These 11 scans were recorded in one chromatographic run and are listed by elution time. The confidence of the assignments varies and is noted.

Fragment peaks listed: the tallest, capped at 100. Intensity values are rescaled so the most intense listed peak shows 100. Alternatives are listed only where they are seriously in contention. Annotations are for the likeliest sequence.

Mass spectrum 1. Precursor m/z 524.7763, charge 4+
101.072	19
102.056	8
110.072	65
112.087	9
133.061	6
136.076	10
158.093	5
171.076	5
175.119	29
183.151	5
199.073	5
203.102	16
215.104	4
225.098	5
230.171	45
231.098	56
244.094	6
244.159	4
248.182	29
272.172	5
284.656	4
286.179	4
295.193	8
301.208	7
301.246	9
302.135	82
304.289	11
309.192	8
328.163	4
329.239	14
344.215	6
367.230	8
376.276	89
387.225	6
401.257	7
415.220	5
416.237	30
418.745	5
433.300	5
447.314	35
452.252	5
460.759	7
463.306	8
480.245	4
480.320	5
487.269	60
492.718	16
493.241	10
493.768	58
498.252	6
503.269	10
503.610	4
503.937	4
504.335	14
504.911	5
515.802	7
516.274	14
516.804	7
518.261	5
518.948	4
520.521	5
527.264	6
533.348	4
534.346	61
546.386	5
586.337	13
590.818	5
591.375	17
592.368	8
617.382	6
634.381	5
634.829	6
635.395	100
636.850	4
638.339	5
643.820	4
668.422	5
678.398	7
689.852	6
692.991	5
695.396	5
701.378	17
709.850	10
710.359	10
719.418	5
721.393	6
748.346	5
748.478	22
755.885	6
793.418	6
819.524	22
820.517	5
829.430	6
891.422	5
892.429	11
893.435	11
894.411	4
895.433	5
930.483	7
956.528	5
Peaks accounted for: 376.276 (y1 +K[+229.1629]), 504.335 (y2 +Q), 591.375 (y3 +S), 678.398 (y4 +S), 793.418 (y5 +D), 930.483 (y6 +H), 590.818 (y8++ +HL), 755.885 (y11++ +DQS), 301.208 (b1 +[+229.1629]-A), 416.237 (b2 +N[+0.9840]), 487.269 (b3 +A), 586.337 (b4 +V), 701.378 (b5 +D), 829.430 (b6 +Q), 527.264 (b8++ +SH), 709.850 (b11++ +LHD), 244.159 (y2-NH3++), 689.852 (y10-NH3++), 518.261 (b8-H2O++), 643.820 (b10-NH3++), 520.521 (precursor-NH3++++), 101.072 (Imm-Q), 110.072 (Imm-H), 230.171 (cleaved tag)
Top candidate: [+229.1629]-AN[+0.9840]AVDQSHLHDSSQK[+229.1629]
Estimated confidence: confident, 99%
Alternative assignments: none
Modifications: a TMT 6/10/11-plex tag on the N-terminus, deamidation on N2 and a TMT 6/10/11-plex tag on K15 | Matched intensity: 33% | Organism: Rattus norvegicus | Precursor neutral mass: 2095.076 Da

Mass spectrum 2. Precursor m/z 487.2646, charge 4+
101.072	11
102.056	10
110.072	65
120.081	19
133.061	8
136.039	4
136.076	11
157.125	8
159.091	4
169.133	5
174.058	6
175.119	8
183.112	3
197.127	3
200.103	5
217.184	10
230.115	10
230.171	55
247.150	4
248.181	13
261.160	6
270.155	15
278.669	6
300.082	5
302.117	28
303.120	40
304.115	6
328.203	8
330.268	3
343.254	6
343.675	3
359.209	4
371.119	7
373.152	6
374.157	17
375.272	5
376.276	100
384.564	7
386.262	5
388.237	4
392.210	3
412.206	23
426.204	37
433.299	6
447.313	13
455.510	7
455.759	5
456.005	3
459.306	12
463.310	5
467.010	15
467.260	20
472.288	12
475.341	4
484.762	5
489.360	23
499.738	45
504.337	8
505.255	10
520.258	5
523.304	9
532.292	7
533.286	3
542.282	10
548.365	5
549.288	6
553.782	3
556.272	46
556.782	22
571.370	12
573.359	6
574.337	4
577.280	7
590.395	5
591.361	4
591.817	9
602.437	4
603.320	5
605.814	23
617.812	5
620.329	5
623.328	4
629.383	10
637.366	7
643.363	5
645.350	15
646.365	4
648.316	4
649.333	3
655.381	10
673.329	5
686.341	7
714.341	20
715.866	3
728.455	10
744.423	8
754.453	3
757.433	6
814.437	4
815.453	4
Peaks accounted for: 376.276 (y1 +K[+229.1629]), 523.304 (y2 +M[+15.9949]), 359.209 (b1 +[+229.1629]-E), 577.280 (b2 +W[+31.9898]), 714.341 (b3 +H), 426.204 (b4++ +H), 499.738 (b5++ +F), 556.272 (b6++ +L), 605.814 (b7++ +V), 573.359 (y3-CH4SO), 620.329 (y3-NH3), 549.288 (a2), 686.341 (a3), 102.056 (Imm-E), 110.072 (Imm-H), 120.081 (Imm-F), 159.091 (Imm-W), 230.171 (cleaved tag)
Top candidate: [+229.1629]-EW[+31.9898]HHFLVVNM[+15.9949]K[+229.1629]
Estimated confidence: probable, 90%
Alternative assignments: none
Modifications: a TMT 6/10/11-plex tag on the N-terminus, dioxidation on W2, oxidation on M10 and a TMT 6/10/11-plex tag on K11 | Matched intensity: 41% | Precursor neutral mass: 1945.029 Da

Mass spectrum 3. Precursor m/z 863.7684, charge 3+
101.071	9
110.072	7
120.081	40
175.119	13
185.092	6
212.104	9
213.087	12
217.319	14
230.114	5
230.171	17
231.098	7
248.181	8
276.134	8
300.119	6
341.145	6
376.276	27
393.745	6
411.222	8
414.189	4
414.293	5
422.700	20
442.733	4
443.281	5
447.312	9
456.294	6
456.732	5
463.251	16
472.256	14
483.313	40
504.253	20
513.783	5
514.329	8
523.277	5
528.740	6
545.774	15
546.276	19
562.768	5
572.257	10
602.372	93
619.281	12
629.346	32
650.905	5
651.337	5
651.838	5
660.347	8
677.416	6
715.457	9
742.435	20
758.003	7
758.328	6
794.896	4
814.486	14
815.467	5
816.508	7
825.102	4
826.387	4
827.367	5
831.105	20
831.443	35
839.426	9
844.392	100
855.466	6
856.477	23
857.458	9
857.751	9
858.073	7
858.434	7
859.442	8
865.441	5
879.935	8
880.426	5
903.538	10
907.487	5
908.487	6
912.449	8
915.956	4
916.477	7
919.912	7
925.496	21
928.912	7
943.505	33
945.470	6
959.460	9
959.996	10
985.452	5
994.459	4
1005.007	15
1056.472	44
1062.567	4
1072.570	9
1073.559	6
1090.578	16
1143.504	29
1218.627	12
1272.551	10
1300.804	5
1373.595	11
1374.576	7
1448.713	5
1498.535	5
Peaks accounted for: 376.276 (y1 +K[+229.1629]), 602.372 (y3 +PE), 715.457 (y4 +I), 816.508 (y5 +T), 903.538 (y6 +S), 839.426 (y14++), 1005.007 (y17++ +PPH), 414.293 (b2 +[+229.1629]-AI), 912.449 (b6), 456.732 (b6++), 562.768 (b8++ +PD), 994.459 (b17++), 483.313 (b3-H3PO4), 677.416 (b5-H3PO4), 814.486 (b6-H3PO4), 513.783 (b8-H3PO4++), 794.896 (b14-H3PO4++), 928.912 (b16-H2O++), 945.470 (b17-H3PO4++), 985.452 (b17-H2O++), 831.105 (precursor-H3PO4+++), 110.072 (Imm-H), 230.171 (cleaved tag), 831.443 (precursor-H3PO4+++ isotope)
Top candidate: [+229.1629]-AIS[+79.9663]PPHPDGTSSTESTIPEK[+229.1629]
Estimated confidence: confident, 99%
Alternative assignments: none
Modifications: a TMT 6/10/11-plex tag on the N-terminus, phosphorylation on S3 and a TMT 6/10/11-plex tag on K20 | Matched intensity: 29% | Precursor neutral mass: 2588.283 Da

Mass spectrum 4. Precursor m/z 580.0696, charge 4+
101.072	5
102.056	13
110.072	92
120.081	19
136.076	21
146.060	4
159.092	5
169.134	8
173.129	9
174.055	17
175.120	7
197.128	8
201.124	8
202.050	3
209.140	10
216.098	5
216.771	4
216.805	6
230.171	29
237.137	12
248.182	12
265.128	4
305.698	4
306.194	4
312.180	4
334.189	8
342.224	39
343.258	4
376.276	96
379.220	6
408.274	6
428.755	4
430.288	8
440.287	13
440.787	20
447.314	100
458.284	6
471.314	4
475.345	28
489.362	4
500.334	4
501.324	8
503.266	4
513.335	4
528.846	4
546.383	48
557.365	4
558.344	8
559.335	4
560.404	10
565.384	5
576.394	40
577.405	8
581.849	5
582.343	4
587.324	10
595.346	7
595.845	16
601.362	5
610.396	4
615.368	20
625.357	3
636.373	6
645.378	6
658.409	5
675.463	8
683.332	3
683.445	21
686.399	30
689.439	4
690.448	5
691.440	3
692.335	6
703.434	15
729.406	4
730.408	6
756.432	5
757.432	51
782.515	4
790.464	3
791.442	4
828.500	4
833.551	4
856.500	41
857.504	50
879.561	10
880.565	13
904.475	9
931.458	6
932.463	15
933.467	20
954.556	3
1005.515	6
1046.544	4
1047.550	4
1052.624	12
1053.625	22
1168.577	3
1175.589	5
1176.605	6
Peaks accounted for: 376.276 (y1 +K[+229.1629]), 475.345 (y2 +V), 576.394 (y3 +T), 675.463 (y4 +V), 430.288 (b2 +[+229.1629]-TV), 501.324 (b3 +A), 558.344 (b4 +G), 615.368 (b5 +G), 686.399 (b6 +A), 904.475 (b7 +W[+31.9898]), 1005.515 (b8 +T), 1168.577 (b9 +Y), 658.409 (a6), 136.076 (Imm-Y), 159.092 (Imm-W), 230.171 (cleaved tag)
Top candidate: [+229.1629]-TVAGGAW[+31.9898]TYNTTSAVTVK[+229.1629]
Estimated confidence: probable, 90%
Alternative assignments: none
Modifications: a TMT 6/10/11-plex tag on the N-terminus, dioxidation on W7 and a TMT 6/10/11-plex tag on K18 | Matched intensity: 25% | Precursor neutral mass: 2316.249 Da

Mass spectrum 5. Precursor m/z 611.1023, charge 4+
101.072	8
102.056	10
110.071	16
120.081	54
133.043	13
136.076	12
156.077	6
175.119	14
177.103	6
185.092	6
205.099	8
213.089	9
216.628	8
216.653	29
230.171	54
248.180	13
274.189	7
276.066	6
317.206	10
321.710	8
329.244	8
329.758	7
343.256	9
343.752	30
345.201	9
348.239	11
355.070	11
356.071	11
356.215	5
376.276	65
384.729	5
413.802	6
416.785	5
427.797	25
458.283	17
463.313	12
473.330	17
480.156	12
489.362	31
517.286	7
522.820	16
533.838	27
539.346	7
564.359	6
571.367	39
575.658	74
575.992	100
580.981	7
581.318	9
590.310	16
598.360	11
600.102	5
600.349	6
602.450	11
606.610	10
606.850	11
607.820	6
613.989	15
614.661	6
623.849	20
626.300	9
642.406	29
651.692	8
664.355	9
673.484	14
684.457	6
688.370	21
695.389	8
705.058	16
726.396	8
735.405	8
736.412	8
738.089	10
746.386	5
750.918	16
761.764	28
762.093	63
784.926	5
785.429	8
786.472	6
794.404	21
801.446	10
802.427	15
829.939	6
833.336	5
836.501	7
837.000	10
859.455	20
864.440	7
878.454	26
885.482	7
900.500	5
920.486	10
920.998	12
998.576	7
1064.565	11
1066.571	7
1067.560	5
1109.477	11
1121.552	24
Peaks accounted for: 376.276 (y1 +K[+229.1629]), 489.362 (y2 +L), 602.450 (y3 +L), 673.484 (y4 +A), 623.849 (y9++), 688.370 (y10++ +E), 794.404 (y12++ +PD), 829.939 (y13++ +A), 878.454 (y14++ +P), 705.058 (y15+++ +K[+229.1629]), 329.244 (b1 +[+229.1629]-V), 343.752 (b2++ +K[+229.1629]), 427.797 (b4++ +PA), 533.838 (b6++ +PD), 598.360 (b7++ +E), 920.486 (b13++), 606.850 (precursor-NH3++++), 102.056 (Imm-E), 120.081 (Imm-F), 230.171 (cleaved tag)
Top candidate: [+229.1629]-VK[+229.1629]PAPDETSFSEALLK[+229.1629] plus a sodium ion in place of a proton (+21.982 Da), site not determined
Estimated confidence: probable, 90%
Alternative assignments: none
Precursor neutral mass: 2440.380 Da

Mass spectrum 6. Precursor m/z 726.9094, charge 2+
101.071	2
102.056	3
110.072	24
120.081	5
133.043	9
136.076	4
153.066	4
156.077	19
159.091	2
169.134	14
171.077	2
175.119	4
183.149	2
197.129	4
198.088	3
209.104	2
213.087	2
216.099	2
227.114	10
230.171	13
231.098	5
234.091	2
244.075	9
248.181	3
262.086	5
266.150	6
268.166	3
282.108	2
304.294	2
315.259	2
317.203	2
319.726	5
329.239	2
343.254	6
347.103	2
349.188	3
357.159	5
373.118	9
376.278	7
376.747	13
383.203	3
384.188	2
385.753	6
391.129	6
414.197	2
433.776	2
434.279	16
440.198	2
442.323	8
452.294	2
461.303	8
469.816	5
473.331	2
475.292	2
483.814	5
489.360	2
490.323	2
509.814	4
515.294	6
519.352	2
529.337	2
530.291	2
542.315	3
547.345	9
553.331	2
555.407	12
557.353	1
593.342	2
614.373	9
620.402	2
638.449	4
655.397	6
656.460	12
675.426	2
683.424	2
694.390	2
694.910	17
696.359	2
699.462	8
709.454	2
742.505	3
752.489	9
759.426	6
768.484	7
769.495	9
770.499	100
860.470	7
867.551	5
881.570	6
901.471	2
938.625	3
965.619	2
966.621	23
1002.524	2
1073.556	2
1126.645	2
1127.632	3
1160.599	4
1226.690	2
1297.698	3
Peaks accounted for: 156.077 (y1 +H), 227.114 (y2 +A), 383.203 (y4 +GV), 593.342 (y6 +PI), 694.390 (y7 +T), 547.345 (b3 +[+229.1629]-GFI), 759.426 (b5 +PD), 860.470 (b6 +T), 1127.632 (b9 +PIG), 1226.690 (b10 +V), 209.104 (y2-H2O), 529.337 (b3-H2O), 519.352 (a3), 110.072 (Imm-H), 120.081 (Imm-F), 230.171 (cleaved tag)
Top candidate: [+229.1629]-GFIPDTPIGVAH
Estimated confidence: likely, 75%
Alternative assignments: none
Precursor neutral mass: 1451.804 Da

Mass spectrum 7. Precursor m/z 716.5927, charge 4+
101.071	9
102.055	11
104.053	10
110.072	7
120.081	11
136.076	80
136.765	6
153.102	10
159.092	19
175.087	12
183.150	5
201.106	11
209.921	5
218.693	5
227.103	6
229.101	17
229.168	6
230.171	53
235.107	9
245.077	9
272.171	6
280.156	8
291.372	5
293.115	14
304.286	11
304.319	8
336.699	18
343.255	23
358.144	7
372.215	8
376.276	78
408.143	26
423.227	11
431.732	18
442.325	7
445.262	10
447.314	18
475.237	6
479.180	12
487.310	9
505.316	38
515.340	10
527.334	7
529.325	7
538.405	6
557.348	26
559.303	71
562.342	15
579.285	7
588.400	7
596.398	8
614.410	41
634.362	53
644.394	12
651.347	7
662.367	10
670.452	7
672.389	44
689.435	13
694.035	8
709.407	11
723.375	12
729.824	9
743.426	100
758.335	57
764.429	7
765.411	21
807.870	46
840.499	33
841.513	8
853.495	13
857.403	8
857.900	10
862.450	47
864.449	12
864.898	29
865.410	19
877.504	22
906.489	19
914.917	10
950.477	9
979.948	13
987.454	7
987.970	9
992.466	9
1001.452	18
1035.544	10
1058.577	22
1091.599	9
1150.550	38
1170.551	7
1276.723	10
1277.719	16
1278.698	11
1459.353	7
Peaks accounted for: 376.276 (y1 +K[+229.1629]), 505.316 (y2 +E), 634.362 (y3 +E), 862.450 (y5 +PM), 431.732 (y5++), 729.824 (y10++), 758.335 (y11++ +G), 807.870 (y12++ +V), 857.403 (y13++ +V), 914.917 (y14++ +D), 445.262 (b2 +[+229.1629]-TN), 559.303 (b3 +N), 672.389 (b4 +I), 743.426 (b5 +A), 906.489 (b6 +Y), 1150.550 (b8 +ED), 487.310 (y2-H2O), 644.394 (a4), 201.106 (int. PM-CO), 229.101 (int. PM), 235.107 (int. AY), 245.077 (int. ED), 293.115 (int. YE), 358.144 (int. PME), 408.143 (int. YED), 479.180 (int. AYED), 102.055 (Imm-E), 104.053 (Imm-M), 136.076 (Imm-Y), 159.092 (Imm-W), 230.171 (cleaved tag), 857.900 (y13++ isotope)
Top candidate: [+229.1629]-TNNIAYEDVVGGEDWSPMEEK[+229.1629], carrying a sodium ion in place of a proton (+21.982 Da) at an undetermined site
Estimated confidence: probable, 90%
Alternative assignments: none
Precursor neutral mass: 2862.342 Da

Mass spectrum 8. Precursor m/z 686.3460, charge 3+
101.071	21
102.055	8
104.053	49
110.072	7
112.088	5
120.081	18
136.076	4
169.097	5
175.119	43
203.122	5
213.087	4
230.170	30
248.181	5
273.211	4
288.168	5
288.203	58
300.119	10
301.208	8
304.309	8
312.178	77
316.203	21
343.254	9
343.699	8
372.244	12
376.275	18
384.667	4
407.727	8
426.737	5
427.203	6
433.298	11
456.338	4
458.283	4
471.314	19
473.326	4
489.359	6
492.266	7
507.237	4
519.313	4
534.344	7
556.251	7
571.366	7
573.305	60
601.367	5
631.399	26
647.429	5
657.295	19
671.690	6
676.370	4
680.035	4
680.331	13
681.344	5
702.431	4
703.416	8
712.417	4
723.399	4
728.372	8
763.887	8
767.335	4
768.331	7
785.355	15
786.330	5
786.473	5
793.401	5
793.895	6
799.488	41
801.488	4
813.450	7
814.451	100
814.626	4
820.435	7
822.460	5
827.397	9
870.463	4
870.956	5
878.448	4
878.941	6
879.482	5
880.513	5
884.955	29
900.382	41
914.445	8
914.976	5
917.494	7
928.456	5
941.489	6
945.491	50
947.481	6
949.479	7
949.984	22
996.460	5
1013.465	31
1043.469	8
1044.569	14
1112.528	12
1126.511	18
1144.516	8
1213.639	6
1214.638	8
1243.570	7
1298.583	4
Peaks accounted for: 175.119 (y1 +R), 312.178 (y2 +H), 427.203 (y3 +D), 556.251 (y4 +E), 657.295 (y5 +T), 785.355 (y6 +Q), 900.382 (y7 +N[+0.9840]), 1013.465 (y8 +L), 507.237 (y8++), 1112.528 (y9 +V), 1243.570 (y10 +M), 343.254 (b1 +[+229.1629]-I), 458.283 (b2 +D), 573.305 (b3 +D), 814.451 (b5 +LQ), 945.491 (b6 +M), 1044.569 (b7 +V), 768.331 (y6-NH3), 384.667 (y6-NH3++), 917.494 (a6), 101.071 (Imm-Q), 102.055 (Imm-E), 104.053 (Imm-M), 110.072 (Imm-H), 112.088 (Imm-R-NH3), 230.170 (cleaved tag)
Top candidate: [+229.1629]-IDDLQMVLN[+0.9840]QTEDHR
Estimated confidence: confident, 98%
Alternative assignments: none
Modifications: a TMT 6/10/11-plex tag on the N-terminus and deamidation on N9 | Matched intensity: 49% | Organism: Rattus norvegicus | Precursor neutral mass: 2056.016 Da

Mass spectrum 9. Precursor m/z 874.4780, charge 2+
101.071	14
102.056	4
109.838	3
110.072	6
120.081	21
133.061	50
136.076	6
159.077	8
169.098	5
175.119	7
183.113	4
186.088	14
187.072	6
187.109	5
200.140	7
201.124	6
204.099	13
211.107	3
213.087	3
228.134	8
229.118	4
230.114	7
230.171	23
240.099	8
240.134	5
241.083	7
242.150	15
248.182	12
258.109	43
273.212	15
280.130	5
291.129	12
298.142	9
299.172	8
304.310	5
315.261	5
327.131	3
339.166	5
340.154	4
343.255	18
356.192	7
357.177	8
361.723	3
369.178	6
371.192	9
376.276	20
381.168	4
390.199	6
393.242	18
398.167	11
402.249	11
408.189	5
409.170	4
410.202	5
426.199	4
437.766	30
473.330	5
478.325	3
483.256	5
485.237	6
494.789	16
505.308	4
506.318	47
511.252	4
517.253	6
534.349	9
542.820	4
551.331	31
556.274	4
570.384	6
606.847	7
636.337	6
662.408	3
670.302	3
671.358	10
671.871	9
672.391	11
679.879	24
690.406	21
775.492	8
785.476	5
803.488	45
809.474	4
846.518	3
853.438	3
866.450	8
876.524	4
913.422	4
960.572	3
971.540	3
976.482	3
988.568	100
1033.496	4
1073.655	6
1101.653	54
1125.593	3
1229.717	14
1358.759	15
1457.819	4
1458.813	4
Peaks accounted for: 133.061 (y1 +N), 204.099 (y2 +A), 291.129 (y3 +S), 390.199 (y4 +V), 343.255 (b1 +[+229.1629]-L), 506.318 (b2 +Y), 690.406 (b4 +PS), 803.488 (b5 +L), 988.568 (b7 +AN), 1101.653 (b8 +I), 1229.717 (b9 +Q), 1358.759 (b10 +E), 1457.819 (b11 +V), 186.088 (y2-H2O), 187.072 (y2-NH3), 672.391 (b4-H2O), 785.476 (b5-H2O), 971.540 (b7-NH3), 315.261 (a1), 478.325 (a2), 662.408 (a4), 775.492 (a5), 960.572 (a7), 1073.655 (a8), 159.077 (int. SA), 169.098 (int. VS-H2O), 183.113 (int. SL-H2O), 187.109 (int. VS), 200.140 (int. NI-CO), 201.124 (int. SL), 211.107 (int. EV-H2O), 228.134 (int. NI), 229.118 (int. EV), 230.114 (int. QE-CO), 240.099 (int. QE-H2O), 242.150 (int. IQ), 258.109 (int. QE), 299.172 (int. LAN), 339.166 (int. QEV-H2O), 356.192 (int. NIQ), 357.177 (int. QEV), 371.192 (int. IQE), 483.256 (int. PSLAN), 485.237 (int. NIQE), 101.071 (Imm-Q), 102.056 (Imm-E), 136.076 (Imm-Y), 230.171 (cleaved tag), 1458.813 (b11 isotope)
Top candidate: [+229.1629]-LYPSLANIQEVSAN
Estimated confidence: confident, 99%
Alternative assignments: none
Modifications: a TMT 6/10/11-plex tag on the N-terminus | Matched intensity: 63% | Organism: Rattus norvegicus | Precursor neutral mass: 1746.941 Da

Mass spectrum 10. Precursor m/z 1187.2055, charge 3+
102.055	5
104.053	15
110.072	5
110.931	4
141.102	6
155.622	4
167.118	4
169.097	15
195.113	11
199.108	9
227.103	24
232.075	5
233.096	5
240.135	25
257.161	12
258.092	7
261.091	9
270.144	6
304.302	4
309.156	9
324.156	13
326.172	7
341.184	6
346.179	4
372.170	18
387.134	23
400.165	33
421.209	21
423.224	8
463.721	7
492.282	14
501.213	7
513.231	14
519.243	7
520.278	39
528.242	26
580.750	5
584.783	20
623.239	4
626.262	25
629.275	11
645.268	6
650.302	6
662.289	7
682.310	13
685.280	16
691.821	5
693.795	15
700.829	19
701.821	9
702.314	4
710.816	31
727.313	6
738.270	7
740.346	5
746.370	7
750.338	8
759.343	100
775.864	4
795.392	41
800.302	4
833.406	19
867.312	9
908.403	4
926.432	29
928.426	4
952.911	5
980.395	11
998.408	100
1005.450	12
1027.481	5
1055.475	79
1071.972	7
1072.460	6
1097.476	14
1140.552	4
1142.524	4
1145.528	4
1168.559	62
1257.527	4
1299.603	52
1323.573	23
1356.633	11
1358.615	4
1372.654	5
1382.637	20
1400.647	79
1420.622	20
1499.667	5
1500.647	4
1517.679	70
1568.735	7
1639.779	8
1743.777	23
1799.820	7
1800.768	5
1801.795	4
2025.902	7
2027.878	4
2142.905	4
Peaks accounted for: 513.231 (y4), 685.280 (y6 +GD), 800.302 (y7 +D), 998.408 (y9 +PT), 1097.476 (y10 +V), 1323.573 (y12 +PE), 662.289 (y12++), 1420.622 (y13 +P), 710.816 (y13++), 1517.679 (y14 +P), 759.343 (y14++), 519.243 (b2 +[+229.1629]-C[+57.0215]E), 682.310 (b3 +Y), 795.392 (b4 +L), 926.432 (b5 +M), 1055.475 (b6 +E), 1168.559 (b7 +L), 1299.603 (b8 +M), 1400.647 (b9 +T), 1568.735 (b11 +PA), 1639.779 (b12 +A), 1799.820 (b13 +C[+57.0215]), 980.395 (y9-H2O), 1499.667 (y14-H2O), 750.338 (y14-H2O++), 1382.637 (b9-H2O), 1027.481 (a6), 1372.654 (a9), 141.102 (int. PA-CO), 167.118 (int. PP-CO), 169.097 (int. PA), 195.113 (int. PP), 199.108 (int. TP), 227.103 (int. EP), 232.075 (int. AC[+57.0215]), 233.096 (int. MT), 240.135 (int. PAA), 261.091 (int. ME), 270.144 (int. TPA), 324.156 (int. EPP), 326.172 (int. PEV), 341.184 (int. TPAA), 346.179 (int. LMT), 400.165 (int. PAAC[+57.0215]), 421.209 (int. EPPP), 423.224 (int. PPEV), 520.278 (int. PPPEV), 623.239 (int. PTDGDH), 102.055 (Imm-E), 104.053 (Imm-M), 110.072 (Imm-H)
Top candidate: [+229.1629]-C[+57.0215]EYLMELMTPAAC[+57.0215]P[+15.9949]EPPPEVPTDGDHDEL isolated at M+1
Estimated confidence: likely, 65%
Alternative assignments: [+229.1629]-C[+57.0215]EYLMELMTP[+15.9949]AAC[+57.0215]PEPPPEVPTDGDHDEL isolated at M+1 (unlikely, 25%)
Same sequence; the site is what is uncertain.
Organism: Rattus norvegicus | Precursor neutral mass: 3558.595 Da (M+1 peak)

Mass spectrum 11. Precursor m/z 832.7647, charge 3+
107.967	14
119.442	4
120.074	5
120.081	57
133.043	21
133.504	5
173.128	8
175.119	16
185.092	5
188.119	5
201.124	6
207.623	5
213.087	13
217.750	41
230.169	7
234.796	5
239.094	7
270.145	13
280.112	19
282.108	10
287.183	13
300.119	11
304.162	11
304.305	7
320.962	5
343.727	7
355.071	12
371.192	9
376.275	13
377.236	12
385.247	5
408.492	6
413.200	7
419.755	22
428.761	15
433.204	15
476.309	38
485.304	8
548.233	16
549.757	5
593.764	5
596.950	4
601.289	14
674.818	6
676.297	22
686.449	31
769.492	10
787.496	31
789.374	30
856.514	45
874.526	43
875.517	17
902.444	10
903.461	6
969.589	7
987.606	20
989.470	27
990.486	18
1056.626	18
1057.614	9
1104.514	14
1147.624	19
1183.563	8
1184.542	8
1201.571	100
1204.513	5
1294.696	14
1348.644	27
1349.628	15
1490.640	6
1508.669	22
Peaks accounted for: 175.119 (y1 +R), 304.162 (y2 +E), 433.204 (y3 +E), 548.233 (y4 +D), 676.297 (y5 +Q), 789.374 (y6 +L), 902.444 (y7 +L), 989.470 (y8 +S), 1104.514 (y9 +D), 1201.571 (y10 +P), 601.289 (y10++), 1348.644 (y11 +F), 674.818 (y11++), 1508.669 (y12 +C[+57.0215]), 377.236 (b1 +[+229.1629]-F), 476.309 (b2 +V), 686.449 (b4 +PL), 787.496 (b5 +T), 874.526 (b6 +S), 987.606 (b7 +I), 1147.624 (b8 +C[+57.0215]), 1294.696 (b9 +F), 1183.563 (y10-H2O), 1184.542 (y10-NH3), 1490.640 (y12-H2O), 769.492 (b5-H2O), 856.514 (b6-H2O), 969.589 (b7-H2O), 173.128 (int. SI-CO), 185.092 (int. PD-CO), 201.124 (int. SI), 213.087 (int. PD), 282.108 (int. PDS-H2O), 300.119 (int. PDS), 413.200 (int. PDSL), 120.081 (Imm-F), 133.043 (Imm-C(cam)), 230.169 (cleaved tag)
Top candidate: [+229.1629]-FVPLTSIC[+57.0215]FPDSLLQDEER isolated at M+1
Estimated confidence: confident, 99%
Alternative assignments: none
Modifications: a TMT 6/10/11-plex tag on the N-terminus and carbamidomethylation on C8 | Matched intensity: 69% | Organism: Rattus norvegicus | Precursor neutral mass: 2495.272 Da (M+1 peak)

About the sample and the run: In terms of species, the sample is from Rattus norvegicus. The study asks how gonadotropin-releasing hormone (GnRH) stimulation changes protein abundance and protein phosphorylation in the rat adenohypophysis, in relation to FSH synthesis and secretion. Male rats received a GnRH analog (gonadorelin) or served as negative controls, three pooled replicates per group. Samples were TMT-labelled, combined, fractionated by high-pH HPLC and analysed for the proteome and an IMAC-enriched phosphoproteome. The sample: material: adenohypophysis; multiplexed conditions: negative control and GnRH (gonadorelin) treated. The protease used was trypsin. Instrument: Q Exactive HF; fragmentation: HCD.